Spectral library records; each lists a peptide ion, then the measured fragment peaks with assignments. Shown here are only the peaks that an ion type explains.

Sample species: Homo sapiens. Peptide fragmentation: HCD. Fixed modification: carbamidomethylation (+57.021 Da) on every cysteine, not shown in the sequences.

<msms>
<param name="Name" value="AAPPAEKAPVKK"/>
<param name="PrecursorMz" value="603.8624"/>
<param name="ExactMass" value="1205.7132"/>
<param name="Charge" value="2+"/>
<mass>115.09 129.10 143.08 147.11 240.13 275.21 471.33 484.30 523.29 523.82 524.31 532.83 568.35 799.50 870.54 967.59 1064.65</mass>
<y>0.03 0.19 0.02 0.06 0.03 0.03 0.03 0.17 0.03 0.04 0.03 1.00 0.02 0.02 0.04 0.19 0.05</y>
<assignment>"a2" "y1-18" "b2" "y1" "b3" "y2" "y4" "y9^2" "internal PPAEK" "y10-18^2" "y10-17^2" "y10^2" "y11^2" "y7" "y8" "y9" "y10"</assignment>
</msms>
Posterior probability: 99%

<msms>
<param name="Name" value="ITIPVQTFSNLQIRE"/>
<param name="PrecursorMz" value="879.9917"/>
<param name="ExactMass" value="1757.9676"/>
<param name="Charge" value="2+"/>
<mass>187.14 197.13 211.14 215.14 304.16 310.21 325.19 417.25 426.23 545.30 609.32 658.38 707.38 707.87 716.38 772.43 859.46 1006.53 1089.57 1107.58 1217.62 1218.61 1235.64 1334.71 1414.74 1431.76</mass>
<y>0.14 0.55 0.06 0.26 0.13 0.17 0.33 0.06 0.08 0.13 0.08 0.06 0.05 0.06 0.08 0.11 0.35 0.38 0.05 0.62 0.07 0.12 0.65 0.20 0.06 1.00</y>
<assignment>"a2" "b2-18" "internal IP" "b2" "y2" "b3-18" "internal PVQ" "y3" "internal PVQT" "y4" "y10-18^2" "y5" "y12-18^2" "y12-17^2" "y12^2" "y6" "y7" "y8" "y9-18" "y9" "y10-18" "y10-17" "y10" "y11" "y12-17" "y12"</assignment>
</msms>
Posterior probability: 99%